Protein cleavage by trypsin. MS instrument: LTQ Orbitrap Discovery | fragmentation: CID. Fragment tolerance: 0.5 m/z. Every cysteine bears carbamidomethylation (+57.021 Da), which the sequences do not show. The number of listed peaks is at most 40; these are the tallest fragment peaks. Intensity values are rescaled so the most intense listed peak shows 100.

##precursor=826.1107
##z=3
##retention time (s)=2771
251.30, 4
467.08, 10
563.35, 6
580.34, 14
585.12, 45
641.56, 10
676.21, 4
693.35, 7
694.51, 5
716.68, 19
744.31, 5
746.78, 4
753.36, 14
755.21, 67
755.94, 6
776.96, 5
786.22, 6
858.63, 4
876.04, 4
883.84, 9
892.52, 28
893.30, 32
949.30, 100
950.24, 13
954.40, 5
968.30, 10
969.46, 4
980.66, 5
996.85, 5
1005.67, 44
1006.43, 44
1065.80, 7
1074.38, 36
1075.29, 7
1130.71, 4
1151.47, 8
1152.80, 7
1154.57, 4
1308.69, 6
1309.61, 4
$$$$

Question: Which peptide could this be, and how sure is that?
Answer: SNQHLICDNLLPGRDLLLQTR
Probability correct: 0.99

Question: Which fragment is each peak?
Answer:
467.08,b(4)
563.35,b(5)-NH3
580.34,b(5)
585.12,y(10) 2+
641.56,y(11) 2+
676.21,b(6)-NH3
693.35,b(6)
716.68,y(18) 3+
753.36,y(19)-H2O 3+
755.21,y(13) 2+
883.84,y(15)-H2O 2+ or y(15)-NH3 2+
892.52,y(15) 2+
949.30,y(16) 2+
968.30,b(8)
969.46,b(8) M+1
980.66,b(17) 2+
1005.67,y(17) 2+
1074.38,y(18) 2+
1308.69,b(11)
1309.61,b(11) M+1

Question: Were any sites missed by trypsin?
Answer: The number of missed sites is 1: after R14.

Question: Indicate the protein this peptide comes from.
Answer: Ryanodine receptor 2 (Ryr2, E9Q401), residues 627 to 647.

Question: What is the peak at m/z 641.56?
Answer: m/z 641.56, ion y(11) 2+, the last 11 residues (LPGRDLLLQTR), charge 2+.